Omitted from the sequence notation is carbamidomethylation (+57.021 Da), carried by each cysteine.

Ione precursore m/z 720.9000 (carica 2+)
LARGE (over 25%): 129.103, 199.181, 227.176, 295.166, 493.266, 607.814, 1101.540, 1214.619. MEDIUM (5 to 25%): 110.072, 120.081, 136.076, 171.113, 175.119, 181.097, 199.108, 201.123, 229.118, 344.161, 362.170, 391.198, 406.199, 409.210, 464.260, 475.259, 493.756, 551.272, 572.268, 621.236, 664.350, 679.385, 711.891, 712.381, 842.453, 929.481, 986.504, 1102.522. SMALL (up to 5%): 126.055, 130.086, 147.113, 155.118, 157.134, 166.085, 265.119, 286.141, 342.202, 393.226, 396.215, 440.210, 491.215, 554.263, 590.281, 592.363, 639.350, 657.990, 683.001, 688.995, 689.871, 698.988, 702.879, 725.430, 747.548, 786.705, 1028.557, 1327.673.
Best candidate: ILLDGSYSKAFAR
Estimated confidence: 99%
Mods: none
Calculated mass: 1439.7773 Da
Error: +5.7 ppm
Precursor neutral mass: 1439.785 Da
Fragment annotation: immonium F (120.081); immonium Y (136.076); y1 (175.119); a2 (199.181); internal LD-28 (201.123); b2 (227.176); internal LD (229.118); internal LDG (286.141); internal LLD (342.202); y3 (393.226); y4 (464.260); y9(2+) (493.756); y10(2+) (551.272); y5 (592.363); y11(2+) (607.814); y12(2+) (664.350); y6 (679.385); prec-18(2+) (711.891); prec-17(2+) (712.381); y7 (842.453); y8 (929.481); y9 (986.504); y10 (1101.540); y11 (1214.619)

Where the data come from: The material is from Homo sapiens. Note that fragmentation was by HCD.